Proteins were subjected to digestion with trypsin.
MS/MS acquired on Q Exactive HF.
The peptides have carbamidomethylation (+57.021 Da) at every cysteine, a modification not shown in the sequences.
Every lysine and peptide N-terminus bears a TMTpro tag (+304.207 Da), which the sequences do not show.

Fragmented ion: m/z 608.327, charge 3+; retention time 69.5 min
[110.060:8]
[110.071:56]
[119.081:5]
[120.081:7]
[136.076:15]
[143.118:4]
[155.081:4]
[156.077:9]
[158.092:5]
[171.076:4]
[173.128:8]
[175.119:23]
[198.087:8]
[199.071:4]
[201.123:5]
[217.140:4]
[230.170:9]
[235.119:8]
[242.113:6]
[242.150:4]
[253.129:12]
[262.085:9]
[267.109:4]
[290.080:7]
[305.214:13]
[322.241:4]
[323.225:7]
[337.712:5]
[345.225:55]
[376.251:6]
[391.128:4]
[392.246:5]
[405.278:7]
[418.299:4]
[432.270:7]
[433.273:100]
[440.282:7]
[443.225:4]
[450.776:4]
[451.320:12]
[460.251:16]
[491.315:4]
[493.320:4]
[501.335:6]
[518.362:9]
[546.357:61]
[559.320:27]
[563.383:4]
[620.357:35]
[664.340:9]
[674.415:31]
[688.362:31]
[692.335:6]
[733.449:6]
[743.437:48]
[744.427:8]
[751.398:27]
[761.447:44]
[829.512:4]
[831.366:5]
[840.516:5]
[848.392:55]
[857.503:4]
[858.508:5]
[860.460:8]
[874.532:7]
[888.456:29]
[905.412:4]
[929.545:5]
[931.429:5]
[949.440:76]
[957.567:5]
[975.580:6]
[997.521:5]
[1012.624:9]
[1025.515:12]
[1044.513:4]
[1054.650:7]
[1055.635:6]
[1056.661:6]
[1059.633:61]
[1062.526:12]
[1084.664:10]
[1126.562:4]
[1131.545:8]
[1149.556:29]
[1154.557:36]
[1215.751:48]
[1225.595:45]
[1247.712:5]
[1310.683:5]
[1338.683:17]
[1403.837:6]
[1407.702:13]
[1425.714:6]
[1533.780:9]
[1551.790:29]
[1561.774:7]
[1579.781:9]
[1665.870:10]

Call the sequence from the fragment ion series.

Neutral precursor mass: 1821.959 Da, from m/z 608.327 at charge 3+.

The y-ion series, read from the C-terminus, with a start of 19.018 (water plus a proton):
y1 175.119: +156.101 = R
y3 345.225: +170.106 = a gap (could be A + V, or G + L/I, in either order)
y4 460.251: +115.026 = D
y5 559.320: +99.069 = V
y6 688.362: +129.042 = E
y7 848.392: +160.030 = C(+57.02)
y8 949.440: +101.048 = T
y9 1062.526: +113.086 = L/I
y10 1149.556: +87.030 = S
What is left from the last y ion to MH+: 673.41 = unidentified residues

b ladder, starting at 1.007 for a proton, read from the N-terminus:
b1 433.273: +432.266 = Q with the terminal +304.21
b2 546.357: +113.084 = L/I
b3 674.415: +128.058 = Q
b4 761.447: +87.032 = S
b5 874.532: +113.085 = L/I
b6 975.580: +101.048 = T

These steps get as far as QLQSLTCEVD<gap 170.106>R, leaving the gaps open. I and L are not distinguished.

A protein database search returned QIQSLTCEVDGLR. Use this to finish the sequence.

The gap of 170.106 is GL, calculated 170.106.
Whole peptide: calculated 1821.958 Da, measured 1821.959.

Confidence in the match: 99%
Peak annotations:
158.092  y1-NH3+
173.128  int SL-CO
175.119  y1+
201.123  int SL
242.150  int IQ
262.085  int TC
290.080  int CE
305.214  tag ion
345.225  y3+
391.128  int TCE
405.278  a1+
433.273  b1+
443.225  y4-NH3+
460.251  y4+
518.362  a2+
546.357  b2+
559.320  y5+
674.415  b3+
688.362  y6+
733.449  a4+
743.437  b4-H2O+
744.427  b4-NH3+
761.447  b4+
831.366  y7-NH3+
848.392  y7+
857.503  b5-NH3+
874.532  b5+
931.429  y8-H2O+
949.440  y8+
957.567  b6-H2O+
975.580  b6+
1044.513  y9-H2O+
1062.526  y9+
1131.545  y10-H2O+
1149.556  y10+